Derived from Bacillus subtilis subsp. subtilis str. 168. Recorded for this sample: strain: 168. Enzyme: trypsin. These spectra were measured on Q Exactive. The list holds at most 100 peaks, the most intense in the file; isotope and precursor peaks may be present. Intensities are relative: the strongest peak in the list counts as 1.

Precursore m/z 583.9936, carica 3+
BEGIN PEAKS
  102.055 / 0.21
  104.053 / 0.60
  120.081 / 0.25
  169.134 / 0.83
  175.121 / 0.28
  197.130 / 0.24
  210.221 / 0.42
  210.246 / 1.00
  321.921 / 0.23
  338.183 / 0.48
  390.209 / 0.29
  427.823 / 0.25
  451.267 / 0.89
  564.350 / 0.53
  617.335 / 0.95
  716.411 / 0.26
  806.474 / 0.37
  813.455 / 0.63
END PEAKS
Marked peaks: y1 = 175.12, y3 = 390.21, y5 = 617.34, y6 = 716.41, y7 = 813.46, b3 = 338.18, b4 = 451.27, b5 = 564.35, b7 = 806.47, internal PV-CO = 169.13, internal PV = 197.13, imm(E) = 102.06, imm(M) = 104.05
Putative IDs:
- SLHLIIEMPVNLTNR 99%
Modified residues: none; Monoisotopic mass: 1748.9607 Da; Cleavages seen: 9 of 14; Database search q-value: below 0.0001; Protein's organism: Bacillus subtilis; Precursor neutral mass: 1748.959 Da; Residues whose order the peaks leave open: S1-H3, I6-E7, N11-L12, T13-N14